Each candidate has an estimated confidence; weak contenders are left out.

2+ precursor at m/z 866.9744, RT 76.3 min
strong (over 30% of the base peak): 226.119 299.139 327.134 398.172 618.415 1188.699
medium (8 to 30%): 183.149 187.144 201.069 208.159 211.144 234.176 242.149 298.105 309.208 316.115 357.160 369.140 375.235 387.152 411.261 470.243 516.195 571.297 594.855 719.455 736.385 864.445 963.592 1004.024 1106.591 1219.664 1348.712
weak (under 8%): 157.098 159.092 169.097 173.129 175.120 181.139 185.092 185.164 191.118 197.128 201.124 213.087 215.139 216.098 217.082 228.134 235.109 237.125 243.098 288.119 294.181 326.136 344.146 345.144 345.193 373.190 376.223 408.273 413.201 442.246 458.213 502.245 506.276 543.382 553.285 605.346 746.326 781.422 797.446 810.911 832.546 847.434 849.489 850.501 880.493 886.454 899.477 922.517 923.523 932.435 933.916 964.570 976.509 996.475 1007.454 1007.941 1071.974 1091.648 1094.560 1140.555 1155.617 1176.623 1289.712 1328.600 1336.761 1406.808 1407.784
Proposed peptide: YYAFPQMITPLVTK[+4.0251]G [secure]
PTMs: a SILAC label on K14
Elemental formula: C83H121[2H]4N17O21S
Precursor mass error: +7.8 ppm
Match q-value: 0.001
Protein: Guanidinoacetate N-methyltransferase (GAMT, Q14353)
Position in protein: 222-236
Taxon: Homo sapiens
Identified fragments: 327.13 [b2], 299.14 [a2], 398.17 [b3], 1188.70 [y11], 618.42 [y6], 226.12 [internal PQ], 963.59 [y9], 309.21 [y3], 357.16 [internal PQM], 594.86 [y11++], 234.18 [internal TK[+4.0251]], 211.14 [internal PL], 183.15 [internal PL-CO], 208.16 [y2], 719.46 [y7], 470.24 [internal PQMI], 187.14 [internal IT-CO], 411.26 [internal TPLV], 832.55 [y8], 215.14 [internal IT], 1091.65 [y10], 543.38 [internal PLVTK[+4.0251]], 201.12 [internal VT], 373.19 [internal FPQ], 173.13 [internal VT-CO], 1406.81 [y13], 235.11 [internal YA], 996.48 [b8-H2O], 197.13 [internal IT-H2O], 408.27 [y4]

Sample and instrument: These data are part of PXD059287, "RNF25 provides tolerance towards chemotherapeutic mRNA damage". Material from Homo sapiens was analysed. Conditions of this sample: strain: HAP1; material: cells; dose: 5 µM; time: 4 hours; extract: diGly (ubiquitin remnant) peptide enrichment. Digestion of the proteins employed trypsin. Instrument and fragmentation method: Q Exactive Plus, HCD.